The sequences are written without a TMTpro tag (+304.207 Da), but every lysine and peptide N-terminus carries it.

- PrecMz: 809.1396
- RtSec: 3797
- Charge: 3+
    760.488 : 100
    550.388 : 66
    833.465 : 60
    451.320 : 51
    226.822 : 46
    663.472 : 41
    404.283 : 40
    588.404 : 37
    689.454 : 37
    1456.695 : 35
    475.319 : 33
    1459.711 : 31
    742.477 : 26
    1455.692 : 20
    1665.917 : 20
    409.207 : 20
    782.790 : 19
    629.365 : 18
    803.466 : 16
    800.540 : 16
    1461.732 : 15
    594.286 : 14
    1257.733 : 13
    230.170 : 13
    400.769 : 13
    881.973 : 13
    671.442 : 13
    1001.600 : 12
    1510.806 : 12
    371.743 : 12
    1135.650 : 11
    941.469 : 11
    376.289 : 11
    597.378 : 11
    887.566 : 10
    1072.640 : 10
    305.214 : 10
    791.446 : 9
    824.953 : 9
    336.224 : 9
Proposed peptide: VAITAPPVDGQANSHLVK
Probability correct: 0.99
Precursor error: -0.7 ppm | Share of listed intensity explained: 72% | Bonds covered: 13 of 17 | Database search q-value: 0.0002 | Precursor neutral mass: 2424.397 Da | Order taken from the database: P6-D9, G10-Q11
Interpreted peaks:
  451.320 y1
  550.388 y2
  663.472 y3
  400.769 y4^2+
  887.566 y5
  1001.600 y6
  1072.640 y7
  1257.733 y9
  629.365 y9^2+
  1665.917 y13
  833.465 y13^2+
  404.283 b1
  475.319 b2
  588.404 b3
  689.454 b4
  760.488 b5
  881.973 b15^2+
  824.953 y13-NH3^2+
  671.442 b4-H2O
  742.477 b5-H2O
  376.289 a1
  803.466 parent-NH3^3+
  409.207 int PPVD
  594.286 int PPVDGQ
  305.214 intact tag

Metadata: Peptides were generated by digestion with trypsin. The peptides were measured on Orbitrap Fusion Lumos.